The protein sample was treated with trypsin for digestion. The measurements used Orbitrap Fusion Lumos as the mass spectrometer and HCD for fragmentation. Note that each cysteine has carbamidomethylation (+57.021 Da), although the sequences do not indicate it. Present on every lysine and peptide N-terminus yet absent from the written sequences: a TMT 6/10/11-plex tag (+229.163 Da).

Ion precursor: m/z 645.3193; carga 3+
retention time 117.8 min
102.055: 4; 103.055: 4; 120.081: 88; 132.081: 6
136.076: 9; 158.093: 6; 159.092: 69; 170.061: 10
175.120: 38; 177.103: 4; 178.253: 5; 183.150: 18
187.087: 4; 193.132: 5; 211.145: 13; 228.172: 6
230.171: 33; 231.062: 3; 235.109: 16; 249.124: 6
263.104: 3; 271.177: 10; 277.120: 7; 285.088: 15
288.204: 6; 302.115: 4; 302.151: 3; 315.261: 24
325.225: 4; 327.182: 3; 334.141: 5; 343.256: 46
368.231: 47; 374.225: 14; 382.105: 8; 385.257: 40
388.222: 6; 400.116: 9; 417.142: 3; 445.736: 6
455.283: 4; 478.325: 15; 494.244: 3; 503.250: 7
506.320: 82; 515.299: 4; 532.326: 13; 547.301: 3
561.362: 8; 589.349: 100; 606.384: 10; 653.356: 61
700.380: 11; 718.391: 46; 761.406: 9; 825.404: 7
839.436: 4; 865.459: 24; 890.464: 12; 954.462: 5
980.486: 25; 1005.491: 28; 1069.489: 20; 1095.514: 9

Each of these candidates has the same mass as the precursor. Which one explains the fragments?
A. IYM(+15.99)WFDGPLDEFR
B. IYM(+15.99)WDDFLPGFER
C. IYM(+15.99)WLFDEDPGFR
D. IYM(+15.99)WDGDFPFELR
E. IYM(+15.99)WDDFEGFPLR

Answer: E (IYM(+15.99)WDDFEGFPLR). Matched fragment ions of the b and y series: 6 for A, 11 for B, 6 for C, 9 for D and 16 for E.

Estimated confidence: very high
Identified fragments: 589.349 [y5], 120.081 [imm. F], 506.320 [b2], 159.092 [imm. W], 653.356 [b3], 368.231 [y3-NH3], 343.256 [b1], 718.391 [y6], 385.257 [y3], 175.120 [y1], 230.171 [tag ion], 1005.491 [b6-CH4SO], 980.486 [y8], 865.459 [y7], 315.261 [a1], 1069.489 [b6], 183.150 [internal-PL-CO], 235.109 [internal-DF-CO], 478.325 [a2], 211.145 [internal-PL], 532.326 [y4], 890.464 [b5-CH4SO], 700.380 [y6-H2O], 271.177 [y2-NH3], 1095.514 [y9], 136.076 [imm. Y], 277.120 [internal-FE], 288.204 [y2], 249.124 [internal-FE-CO], 158.093 [y1-NH3], 334.141 [internal-FEG], 954.462 [b5], 193.132 [y3++], 515.299 [y4-NH3], 302.115 [internal-WD], 102.055 [imm. E], 839.436 [b4], 263.104 [internal-DF], 417.142 [internal-WDD], 302.151 [internal-GFP], 231.062 [internal-DD]